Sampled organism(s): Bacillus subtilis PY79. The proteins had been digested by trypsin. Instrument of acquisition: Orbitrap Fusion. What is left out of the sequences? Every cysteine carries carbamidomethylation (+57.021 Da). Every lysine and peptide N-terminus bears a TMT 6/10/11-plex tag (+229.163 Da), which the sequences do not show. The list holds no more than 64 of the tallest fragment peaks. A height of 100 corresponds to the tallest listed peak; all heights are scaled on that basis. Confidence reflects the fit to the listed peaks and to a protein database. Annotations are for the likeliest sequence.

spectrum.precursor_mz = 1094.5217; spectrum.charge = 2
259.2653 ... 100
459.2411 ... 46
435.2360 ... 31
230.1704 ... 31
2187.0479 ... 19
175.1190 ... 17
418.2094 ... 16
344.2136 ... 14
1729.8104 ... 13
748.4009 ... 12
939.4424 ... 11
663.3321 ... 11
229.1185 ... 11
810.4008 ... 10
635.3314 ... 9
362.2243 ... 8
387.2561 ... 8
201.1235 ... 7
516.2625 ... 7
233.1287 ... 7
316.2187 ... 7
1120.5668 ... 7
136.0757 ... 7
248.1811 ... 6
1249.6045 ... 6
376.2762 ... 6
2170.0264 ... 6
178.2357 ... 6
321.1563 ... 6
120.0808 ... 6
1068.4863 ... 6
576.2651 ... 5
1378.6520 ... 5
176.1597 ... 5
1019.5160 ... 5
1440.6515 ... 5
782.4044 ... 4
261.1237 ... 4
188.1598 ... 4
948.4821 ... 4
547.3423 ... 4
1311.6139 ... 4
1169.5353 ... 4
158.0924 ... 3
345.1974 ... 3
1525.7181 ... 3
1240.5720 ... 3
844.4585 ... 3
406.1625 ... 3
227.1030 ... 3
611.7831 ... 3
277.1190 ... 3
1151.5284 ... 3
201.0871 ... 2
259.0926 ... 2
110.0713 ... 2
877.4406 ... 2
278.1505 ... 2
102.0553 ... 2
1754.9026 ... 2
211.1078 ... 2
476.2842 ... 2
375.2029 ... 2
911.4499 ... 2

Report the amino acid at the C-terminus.
Residue: arginine (R).

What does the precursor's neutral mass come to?
The m/z less the proton mass (1.00728), all multiplied by 2, is 2187.029 Da.

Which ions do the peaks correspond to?
175.1190 y1 +R | 435.2360 y3 +PY | 748.4009 y6 +IAE | 877.4406 y7 +E | 948.4821 y8 +A | 1019.5160 y9 +A | 1120.5668 y10 +T | 1249.6045 y11 +E | 1378.6520 y12 +E | 1525.7181 y13 +F | 1729.8104 y15 +GF | 344.2136 b1 +N | 459.2411 b2 +D | 516.2625 b3 +G | 663.3321 b4 +F | 810.4008 b5 +F | 939.4424 b6 +E | 1068.4863 b7 +E | 1169.5353 b8 +T | 1240.5720 b9 +A | 1311.6139 b10 +A | 1440.6515 b11 +E | 158.0924 y1-NH3 | 321.1563 y2-NH3 | 418.2094 y3-NH3 | 1151.5284 b8-H2O | 316.2187 a1 | 782.4044 a5 | 911.4499 a6 | 201.0871 int. AE | 227.1030 int. EP | 233.1287 int. PY-CO | 259.0926 int. EE | 261.1237 int. PY | 277.1190 int. FE | 406.1625 int. FEE | 102.0553 immonium E | 120.0808 immonium F | 136.0757 immonium Y | 230.1704 intact tag

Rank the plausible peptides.
* NDGFFEETAAEIAEPYR [confident, 99%]

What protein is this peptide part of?
Uncharacterized protein YqfX (yqfX, P54481), residues 30 to 46.

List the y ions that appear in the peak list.
y1, y3, y6, y7, y8, y9, y10, y11, y12, y13 and y15.